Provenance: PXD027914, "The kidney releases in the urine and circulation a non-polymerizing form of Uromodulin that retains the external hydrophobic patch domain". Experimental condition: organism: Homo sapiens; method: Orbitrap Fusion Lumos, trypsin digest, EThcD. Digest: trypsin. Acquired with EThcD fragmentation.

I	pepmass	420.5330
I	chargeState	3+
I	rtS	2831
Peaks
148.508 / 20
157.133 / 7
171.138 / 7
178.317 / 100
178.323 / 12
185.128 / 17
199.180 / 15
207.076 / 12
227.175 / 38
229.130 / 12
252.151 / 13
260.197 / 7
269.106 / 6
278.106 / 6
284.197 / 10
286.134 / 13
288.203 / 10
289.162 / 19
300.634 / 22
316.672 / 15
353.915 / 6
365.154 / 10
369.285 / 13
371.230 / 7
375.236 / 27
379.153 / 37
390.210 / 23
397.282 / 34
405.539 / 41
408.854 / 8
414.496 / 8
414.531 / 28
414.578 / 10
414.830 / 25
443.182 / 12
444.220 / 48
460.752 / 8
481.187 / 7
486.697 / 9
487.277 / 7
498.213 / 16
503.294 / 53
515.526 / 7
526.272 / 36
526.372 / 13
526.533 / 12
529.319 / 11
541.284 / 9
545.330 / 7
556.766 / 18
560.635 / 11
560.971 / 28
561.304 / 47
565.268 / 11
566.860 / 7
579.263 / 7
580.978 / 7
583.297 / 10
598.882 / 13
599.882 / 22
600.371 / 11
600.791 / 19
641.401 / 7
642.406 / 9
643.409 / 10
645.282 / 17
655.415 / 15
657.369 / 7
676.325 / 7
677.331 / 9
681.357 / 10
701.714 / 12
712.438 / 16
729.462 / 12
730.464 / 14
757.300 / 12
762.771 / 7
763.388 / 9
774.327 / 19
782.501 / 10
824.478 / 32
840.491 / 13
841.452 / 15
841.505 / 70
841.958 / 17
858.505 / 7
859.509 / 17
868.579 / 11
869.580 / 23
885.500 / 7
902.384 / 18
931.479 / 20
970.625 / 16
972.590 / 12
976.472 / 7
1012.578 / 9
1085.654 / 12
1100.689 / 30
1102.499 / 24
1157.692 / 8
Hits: {"MHDPFEQSLR": "firm, 99%"}
Modifications: none | Calculated monoisotopic mass: 1258.5765 Da | Precursor mass error: +0.6 ppm | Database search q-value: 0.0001 | Observed mass: 1258.577 Da | Order taken from the database: D3-P4
Matched peaks: y4 503.294; b6^2+ 379.153; parent-H2O^3+ 414.531; y3 375.236; c9 1102.499; y6^2+ 390.210; c6 774.327; c7 902.384; z9^2+ 556.766; c5 645.282; c4 498.213; y5^2+ 316.672; y4^2+ 252.151; c2 286.134; b7^2+ 443.182; b6 757.300; y2 288.203; z6 763.388; b8^2+ 486.697; b4 481.187; z4 487.277; z8+H 976.472; b2 269.106